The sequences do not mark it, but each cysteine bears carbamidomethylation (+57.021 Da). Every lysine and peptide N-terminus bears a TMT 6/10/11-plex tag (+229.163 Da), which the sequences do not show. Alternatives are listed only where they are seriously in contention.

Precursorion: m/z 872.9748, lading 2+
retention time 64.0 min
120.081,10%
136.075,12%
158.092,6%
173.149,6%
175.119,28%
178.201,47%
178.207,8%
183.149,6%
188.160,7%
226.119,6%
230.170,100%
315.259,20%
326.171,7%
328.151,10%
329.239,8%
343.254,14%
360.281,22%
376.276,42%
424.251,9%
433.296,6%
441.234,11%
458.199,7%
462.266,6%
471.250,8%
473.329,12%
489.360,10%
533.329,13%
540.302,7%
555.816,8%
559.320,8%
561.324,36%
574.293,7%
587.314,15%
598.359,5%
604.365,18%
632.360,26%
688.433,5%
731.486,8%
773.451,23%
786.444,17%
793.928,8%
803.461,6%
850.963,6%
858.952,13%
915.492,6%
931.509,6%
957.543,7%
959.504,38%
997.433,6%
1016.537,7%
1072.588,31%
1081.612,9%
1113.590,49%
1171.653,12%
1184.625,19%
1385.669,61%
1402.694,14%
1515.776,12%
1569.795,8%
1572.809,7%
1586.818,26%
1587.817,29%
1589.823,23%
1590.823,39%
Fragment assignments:
y1	175.119
y5	574.293
y7	786.444
y8	915.492
y9	1016.537
y10	1113.590
y11	1184.625
y12	1402.694
b1	343.254
b2	561.324
b3	632.360
b6	959.504
b7	1072.588
b8	1171.653
y1-NH3	158.092
y4-NH3	458.199
y12-NH3	1385.669
a1	315.259
a2	533.329
a3	604.365
a6	931.509
int PTE	328.151
int PTEL	441.234
int PTELV	540.302
intact tag	230.170
Match: LW[Dioxidation]APTELVVNGER
Certainty: strong
Mods: dioxidation on W2
Molecular formula: C75[13C]4H126N19[15N]O24
Precursor mass error: -0.5 ppm
Share of listed intensity explained: 53%
Order not shown by the fragments: V9-E12

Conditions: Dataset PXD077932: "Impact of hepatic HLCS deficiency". This sample is of Mus musculus origin. Protease used: trypsin. Note that the data were acquired on Orbitrap Fusion Lumos with HCD fragmentation.